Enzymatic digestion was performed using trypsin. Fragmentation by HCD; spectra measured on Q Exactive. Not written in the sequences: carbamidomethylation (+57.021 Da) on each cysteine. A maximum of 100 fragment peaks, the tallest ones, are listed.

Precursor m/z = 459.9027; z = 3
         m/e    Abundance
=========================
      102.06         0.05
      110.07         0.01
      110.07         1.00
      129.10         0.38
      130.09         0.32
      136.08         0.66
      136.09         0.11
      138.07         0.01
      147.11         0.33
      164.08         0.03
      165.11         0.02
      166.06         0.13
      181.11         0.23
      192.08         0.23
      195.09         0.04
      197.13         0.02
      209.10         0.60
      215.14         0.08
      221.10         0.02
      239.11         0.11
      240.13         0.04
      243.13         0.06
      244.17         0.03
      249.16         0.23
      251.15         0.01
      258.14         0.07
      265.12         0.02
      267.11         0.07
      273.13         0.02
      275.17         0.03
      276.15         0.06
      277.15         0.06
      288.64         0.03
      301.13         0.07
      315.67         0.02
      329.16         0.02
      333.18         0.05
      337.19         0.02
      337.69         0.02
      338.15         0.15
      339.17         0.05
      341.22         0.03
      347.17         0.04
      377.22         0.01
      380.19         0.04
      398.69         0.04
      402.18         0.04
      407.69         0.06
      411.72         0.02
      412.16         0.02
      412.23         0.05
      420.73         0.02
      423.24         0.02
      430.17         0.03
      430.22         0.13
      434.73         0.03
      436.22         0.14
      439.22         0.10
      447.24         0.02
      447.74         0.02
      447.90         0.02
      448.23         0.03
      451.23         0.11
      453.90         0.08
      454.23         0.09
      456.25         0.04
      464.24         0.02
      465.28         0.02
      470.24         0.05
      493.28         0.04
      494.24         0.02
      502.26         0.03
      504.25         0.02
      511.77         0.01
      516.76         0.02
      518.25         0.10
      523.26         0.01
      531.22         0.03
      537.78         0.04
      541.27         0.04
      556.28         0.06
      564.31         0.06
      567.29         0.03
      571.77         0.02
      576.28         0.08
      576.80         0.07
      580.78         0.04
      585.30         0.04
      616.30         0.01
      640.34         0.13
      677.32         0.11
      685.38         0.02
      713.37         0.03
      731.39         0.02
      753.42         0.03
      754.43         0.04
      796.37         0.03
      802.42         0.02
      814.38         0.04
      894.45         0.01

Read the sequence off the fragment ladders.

Precursor: m/z 459.9027; charge: 3+; neutral mass: 1376.686 Da.

y series | from C-terminus | start H2O + H+ (19.018):
y1 147.11: +128.09 = K
y2 276.15: +129.04 = E
y3 439.22: +163.07 = Y
y5 677.32: +238.10 = possibly H + T (order not shown)
y6 814.38: +137.06 = H
What remains between the final y ion and the whole peptide (MH+)? 563.31 = an unresolved gap

b ions: N-terminus first, starting mass one proton (1.007):
b2 209.10: +208.09 = possibly A + H (order not shown)
b3 338.15: +129.05 = E
b4 451.23: +113.08 = L/I
b5 564.31: +113.08 = L/I
b7 802.42: +238.11 = possibly H + T (order not shown)

The complement of y 677.32 lies 101.04 from b 802.42: T
The complement of y 439.22 lies 137.06 from b 802.42: H

The steps fix {208.09}ELLHTHYEK, where a mass stands for residues that they leave open. Each L may be isoleucine.

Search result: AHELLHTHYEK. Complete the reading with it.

208.09 Da is AH, whose residues add up to 208.096.
Total: 1376.684 Da calculated, 1376.686 Da from the precursor.

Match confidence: 0.99
Marked peaks: 102.06 [imm. E]; 110.07 [imm. H]; 129.10 [y1-H2O]; 130.09 [y1-NH3]; 136.08 [imm. Y]; 147.11 [y1]; 181.11 [a2]; 209.10 [b2]; 215.14 [internal-EL-CO]; 221.10 [internal-HT-H2O]; 239.11 [internal-HT]; 243.13 [internal-EL]; 251.15 [internal-LH]; 258.14 [y2-H2O]; 267.11 [internal-HE]; 273.13 [internal-HY-CO]; 276.15 [y2]; 288.64 [y4^2]; 301.13 [internal-HY]; 338.15 [b3]; 339.17 [y5^2]; 380.19 [internal-HEL]; 398.69 [y6-H2O^2]; 402.18 [internal-THY]; 407.69 [y6^2]; 412.16 [internal-HYE-H2O]; 423.24 [a4]; 430.17 [internal-HYE]; 436.22 [y10^3]; 439.22 [y3]; 451.23 [b4]; 453.90 [precursor-H2O^3]; 454.23 [precursor-H2O^3 isotope]; 464.24 [y7^2]; 465.28 [internal-LLHT]; 470.24 [b8^2]; 493.28 [internal-HELL]; 511.77 [y8-H2O^2]; 531.22 [internal-THYE]; 564.31 [b5]; 585.30 [y9^2]; 616.30 [b10^2]; 677.32 [y5]; 796.37 [y6-H2O]; 802.42 [b7]; 814.38 [y6]